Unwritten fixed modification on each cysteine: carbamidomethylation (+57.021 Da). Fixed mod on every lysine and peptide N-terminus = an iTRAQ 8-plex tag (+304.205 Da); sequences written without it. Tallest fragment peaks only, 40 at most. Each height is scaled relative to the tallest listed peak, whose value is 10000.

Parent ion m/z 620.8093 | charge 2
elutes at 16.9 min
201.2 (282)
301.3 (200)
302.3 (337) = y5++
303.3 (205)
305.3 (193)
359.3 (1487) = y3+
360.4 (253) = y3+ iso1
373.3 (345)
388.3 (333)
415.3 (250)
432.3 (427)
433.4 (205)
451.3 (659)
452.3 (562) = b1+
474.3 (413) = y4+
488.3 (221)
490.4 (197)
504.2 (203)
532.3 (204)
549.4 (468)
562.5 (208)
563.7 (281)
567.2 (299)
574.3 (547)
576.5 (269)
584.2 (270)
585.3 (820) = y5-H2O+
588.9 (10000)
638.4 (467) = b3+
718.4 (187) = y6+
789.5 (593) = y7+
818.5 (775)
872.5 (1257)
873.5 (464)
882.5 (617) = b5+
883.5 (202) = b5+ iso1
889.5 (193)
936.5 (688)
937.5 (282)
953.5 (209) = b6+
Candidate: M(ox)ADEDALR, very strong
Mods: oxidation on M1
Elemental formula: C43[13C]7H85N14[15N]O19S
Calculated monoisotopic mass: 1239.6072 Da
Matched intensity: 24%
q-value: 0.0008
Neutral mass: 1239.604 Da

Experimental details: The sample was taken from Rattus rattus. Conditions of this sample: material: INS-1E insulinoma cells; strain: INS-1E. The digesting enzyme was trypsin. How were the spectra acquired? On LTQ Orbitrap Velos, using CID. Low-resolution MS/MS; allow 0.5 m/z on fragment masses.